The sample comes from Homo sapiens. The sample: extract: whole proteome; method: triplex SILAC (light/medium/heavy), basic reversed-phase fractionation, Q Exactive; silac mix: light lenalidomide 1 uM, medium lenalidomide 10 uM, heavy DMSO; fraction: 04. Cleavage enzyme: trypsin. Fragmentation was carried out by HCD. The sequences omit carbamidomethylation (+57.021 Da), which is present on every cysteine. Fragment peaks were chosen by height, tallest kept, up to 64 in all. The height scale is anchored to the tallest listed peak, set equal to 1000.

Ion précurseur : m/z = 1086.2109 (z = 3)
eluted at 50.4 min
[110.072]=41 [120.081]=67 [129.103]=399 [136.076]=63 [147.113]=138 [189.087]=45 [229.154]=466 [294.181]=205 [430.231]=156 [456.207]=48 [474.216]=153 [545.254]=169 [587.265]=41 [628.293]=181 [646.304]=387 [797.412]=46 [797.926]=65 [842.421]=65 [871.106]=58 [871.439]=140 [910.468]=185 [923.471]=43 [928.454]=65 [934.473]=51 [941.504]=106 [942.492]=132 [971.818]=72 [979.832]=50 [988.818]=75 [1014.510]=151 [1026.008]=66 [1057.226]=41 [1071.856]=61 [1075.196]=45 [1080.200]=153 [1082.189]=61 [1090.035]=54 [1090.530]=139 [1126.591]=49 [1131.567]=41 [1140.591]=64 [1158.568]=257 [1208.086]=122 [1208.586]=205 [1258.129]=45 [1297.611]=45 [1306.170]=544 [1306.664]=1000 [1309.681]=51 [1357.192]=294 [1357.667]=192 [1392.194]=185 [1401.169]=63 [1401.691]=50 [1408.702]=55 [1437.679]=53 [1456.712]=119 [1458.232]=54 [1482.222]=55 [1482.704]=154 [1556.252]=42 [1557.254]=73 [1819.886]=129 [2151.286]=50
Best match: SEKEATPVVHETEPESGSQPRPAVLSGYFK
Confidence: probable
Modifications: none | Formula: C143H222N38O49 | Precursor mass error: +1.9 ppm | Intensity explained: 63% | Bond coverage: 11 of 29 | Source protein: Protein PRRC2C (PRRC2C, Q9Y520) | Observed mass: 3255.611 Da | Order not fixed by the main ion series: S1-K3, P7-V8, E11-E13, P14-E15, S16-Y28
Assignments: 1306.66 [y24²⁺ iso1] | 1306.17 [y24²⁺] | 129.10 [y1-H2O] | 646.30 [b6] | 1158.57 [y21²⁺] | 294.18 [y2] | 1208.59 [y22²⁺ iso1] | 910.47 [y17²⁺] | 1392.19 [y26²⁺] | 628.29 [b6-H2O] | 545.25 [b5] | 430.23 [int(KEAT)] | 1080.20 [parent-H2O³⁺] | 474.22 [b4] | 1090.53 [y20²⁺ iso1] | 147.11 [y1] | 1208.09 [y22²⁺] | 1456.71 [y27²⁺] | 941.50 [b9] | 120.08 [imm. F] | 842.42 [b8] | 136.08 [imm. Y] | 1482.22 [b28²⁺] | 1090.04 [y20²⁺] | 1437.68 [b13] | 456.21 [b4-H2O] | 797.41 [y15²⁺] | 189.09 [a2] | 923.47 [b9-H2O] | 110.07 [imm. H]